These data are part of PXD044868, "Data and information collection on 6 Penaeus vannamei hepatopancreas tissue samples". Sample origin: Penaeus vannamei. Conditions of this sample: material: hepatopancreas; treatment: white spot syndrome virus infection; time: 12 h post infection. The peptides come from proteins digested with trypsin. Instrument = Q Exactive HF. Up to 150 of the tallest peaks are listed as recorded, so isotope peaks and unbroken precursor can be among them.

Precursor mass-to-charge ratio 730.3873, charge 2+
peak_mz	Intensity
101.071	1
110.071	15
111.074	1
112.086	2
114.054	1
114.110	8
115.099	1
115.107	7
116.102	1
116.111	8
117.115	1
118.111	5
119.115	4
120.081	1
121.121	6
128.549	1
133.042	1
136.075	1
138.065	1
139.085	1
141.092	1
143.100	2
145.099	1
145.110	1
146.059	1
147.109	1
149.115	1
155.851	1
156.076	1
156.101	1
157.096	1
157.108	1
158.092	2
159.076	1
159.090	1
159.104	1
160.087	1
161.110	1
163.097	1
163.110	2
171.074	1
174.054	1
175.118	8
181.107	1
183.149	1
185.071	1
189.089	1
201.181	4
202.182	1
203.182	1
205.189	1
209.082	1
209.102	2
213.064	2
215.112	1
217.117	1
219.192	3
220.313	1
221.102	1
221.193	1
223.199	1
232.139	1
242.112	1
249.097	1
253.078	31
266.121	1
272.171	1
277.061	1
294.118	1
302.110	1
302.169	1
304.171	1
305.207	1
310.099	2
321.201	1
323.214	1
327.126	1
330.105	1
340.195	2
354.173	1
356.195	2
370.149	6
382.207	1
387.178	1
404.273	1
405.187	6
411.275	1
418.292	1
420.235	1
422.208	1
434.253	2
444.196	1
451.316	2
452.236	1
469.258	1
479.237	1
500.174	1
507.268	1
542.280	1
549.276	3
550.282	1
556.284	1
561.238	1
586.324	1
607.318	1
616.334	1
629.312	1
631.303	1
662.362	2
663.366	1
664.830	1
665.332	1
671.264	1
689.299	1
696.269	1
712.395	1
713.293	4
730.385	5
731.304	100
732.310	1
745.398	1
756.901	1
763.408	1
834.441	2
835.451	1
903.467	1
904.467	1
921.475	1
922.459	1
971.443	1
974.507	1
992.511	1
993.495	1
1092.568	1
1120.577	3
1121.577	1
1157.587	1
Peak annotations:
- 340.195: y3
- 434.253: b1
- 549.276: b2
- 662.362: b3
- 763.408: b4
- 834.441: b5
- 921.475: b6
- 992.511: b7
- 1120.577: b8
- 629.312: b9++
- 664.830: b10++
- 745.398: b4-H2O
- 903.467: b6-H2O
- 974.507: b7-H2O
- 1092.568: a8
- 730.385: precursor++
- 101.071: imm Q
- 110.071: imm H
- 305.207: whole tag
- 114.110: reporter
- 115.107: reporter
- 116.102: reporter
- 116.111: reporter
- 117.115: reporter
- 118.111: reporter
- 119.115: reporter
- 121.121: reporter
- 111.074: imm H iso1
- 550.282: b2 iso1
- 663.366: b3 iso1
- 665.332: b10++ iso1
- 835.451: b5 iso1
- 904.467: b6-H2O iso1
- 1121.577: b8 iso1
Peptide candidates:
1. [iTRAQ8plex]-EDITASAQHAL, probability 0.95
Molecular formula: C55[13C]7H102N17[15N]O22; Theoretical neutral mass: 1458.7621 Da; Precursor mass error: -1.4 ppm; Intensity explained: 27%; Cleavages seen: 10 of 10; From protein: Zinc finger RNA-binding protein (C7M84_023410, A0A3R7Q1B7); Protein's organism: Penaeus vannamei; Termini: one end was not made by the enzyme; Residues whose order the peaks leave open: none